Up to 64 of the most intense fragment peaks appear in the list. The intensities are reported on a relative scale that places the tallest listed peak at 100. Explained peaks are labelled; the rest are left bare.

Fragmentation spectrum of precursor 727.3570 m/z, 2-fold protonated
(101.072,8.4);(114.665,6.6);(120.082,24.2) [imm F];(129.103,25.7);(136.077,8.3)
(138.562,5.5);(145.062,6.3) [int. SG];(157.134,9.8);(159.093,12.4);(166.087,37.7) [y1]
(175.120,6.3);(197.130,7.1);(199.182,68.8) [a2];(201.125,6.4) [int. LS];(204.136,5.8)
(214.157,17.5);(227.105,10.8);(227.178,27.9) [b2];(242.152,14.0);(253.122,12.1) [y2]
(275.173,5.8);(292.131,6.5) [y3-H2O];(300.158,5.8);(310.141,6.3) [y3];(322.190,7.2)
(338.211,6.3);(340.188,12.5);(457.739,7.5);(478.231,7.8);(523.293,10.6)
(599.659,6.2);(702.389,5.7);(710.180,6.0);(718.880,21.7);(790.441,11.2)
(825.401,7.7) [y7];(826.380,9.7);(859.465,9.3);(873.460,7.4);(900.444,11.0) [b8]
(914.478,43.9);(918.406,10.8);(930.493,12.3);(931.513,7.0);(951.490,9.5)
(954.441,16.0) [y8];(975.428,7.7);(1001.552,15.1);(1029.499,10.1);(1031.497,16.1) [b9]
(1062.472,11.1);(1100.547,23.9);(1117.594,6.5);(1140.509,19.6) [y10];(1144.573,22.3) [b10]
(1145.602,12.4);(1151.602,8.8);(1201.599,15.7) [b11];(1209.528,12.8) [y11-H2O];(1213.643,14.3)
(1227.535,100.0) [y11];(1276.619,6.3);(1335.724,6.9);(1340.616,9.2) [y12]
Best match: LLSGEERDMLGSF
Certainty: very high, 99%
Other possibilities: none
Molecular formula: C62H100N16O22S
Precursor error: +5.2 ppm
Intensity explained: 47%
Cleavages seen: 10 of 12
Order not fixed by the main ion series: G4-E5, R7-D8

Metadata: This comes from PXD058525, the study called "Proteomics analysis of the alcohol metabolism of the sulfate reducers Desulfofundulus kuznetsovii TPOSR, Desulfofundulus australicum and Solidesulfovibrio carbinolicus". Sample details: material: cells; genotype: wild type; treatment: electron donor: ethanol; dose: 20 mM; medium: sulfate basal medium with cobalt and vitamin B12; time: mid-exponential phase. Protease: trypsin. MS instrument: Orbitrap Exploris 480 | fragmentation: HCD.